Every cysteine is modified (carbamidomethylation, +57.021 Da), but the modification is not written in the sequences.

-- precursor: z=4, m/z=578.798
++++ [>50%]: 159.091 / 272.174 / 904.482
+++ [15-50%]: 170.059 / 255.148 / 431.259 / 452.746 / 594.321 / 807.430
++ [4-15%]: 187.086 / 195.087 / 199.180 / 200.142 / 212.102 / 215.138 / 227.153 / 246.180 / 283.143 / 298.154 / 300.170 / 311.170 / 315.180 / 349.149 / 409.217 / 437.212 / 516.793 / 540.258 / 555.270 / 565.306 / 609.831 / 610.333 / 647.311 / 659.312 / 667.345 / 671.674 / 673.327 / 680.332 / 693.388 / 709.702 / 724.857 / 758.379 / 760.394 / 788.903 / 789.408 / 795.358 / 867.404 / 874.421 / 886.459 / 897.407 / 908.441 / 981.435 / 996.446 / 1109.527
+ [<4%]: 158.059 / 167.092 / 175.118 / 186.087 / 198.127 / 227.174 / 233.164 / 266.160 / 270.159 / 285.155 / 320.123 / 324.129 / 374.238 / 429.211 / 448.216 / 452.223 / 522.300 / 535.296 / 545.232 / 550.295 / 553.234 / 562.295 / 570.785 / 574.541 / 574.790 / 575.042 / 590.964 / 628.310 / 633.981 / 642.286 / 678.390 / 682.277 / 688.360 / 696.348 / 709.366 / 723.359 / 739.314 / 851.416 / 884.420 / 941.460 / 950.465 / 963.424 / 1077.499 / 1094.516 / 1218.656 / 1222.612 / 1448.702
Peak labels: 246.180 y2; 374.238 y3; 431.259 y4; 594.321 y5; 693.388 y6; 807.430 y7; 904.482 y8; 452.746 y8 2+; 516.793 y9 2+; 1218.656 y10; 609.831 y10 2+; 667.345 y11 2+; 1448.702 y12; 724.857 y12 2+; 788.903 y13 2+; 590.964 y15 3+; 950.465 y16 2+; 633.981 y16 3+; 671.674 y17 3+; 709.366 y18 3+; 300.170 b2; 1094.516 b9; 941.460 b15 2+; 1077.499 b9-NH3; 851.416 b14-NH3 2+; 272.174 a2; 574.541 parent-NH3 4+; 167.092 GH-CO internal; 186.087 GQ internal; 195.087 GH internal; 199.180 IL-CO internal; 212.102 PN internal; 227.174 IL internal; 266.160 HK internal; 285.155 GQV internal; 311.170 PNV internal; 315.180 WK internal; 324.129 EGH internal; 349.149 YGQ internal; 437.212 LEGH internal; 448.216 VYGQ internal; 452.223 EGHK internal; 545.232 KN(deam)DW internal; 659.312 PNVYGQ internal; 159.091 imm. W; 574.790 parent-NH3 4+ isotope; 575.042 parent-NH3 4+ 2nd isotope; 610.333 y10 2+ isotope; 709.702 y18 3+ isotope; 789.408 y13 2+ isotope
Peptide call: WILEGHKN(deam)DWKPNVYGQVK
Match confidence: very strong, 99%
Chemical formula: C108H158N28O29; Theoretical neutral mass: 2311.1750 Da; Backbone bonds with an ion: 16 of 18; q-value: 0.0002; Taxon: Flavobacterium johnsoniae; Observed mass: 2311.163 Da

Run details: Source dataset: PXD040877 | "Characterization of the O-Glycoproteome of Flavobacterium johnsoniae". Sample origin: Flavobacterium johnsoniae UW101. Protease used: trypsin. Measured on Orbitrap Fusion Lumos.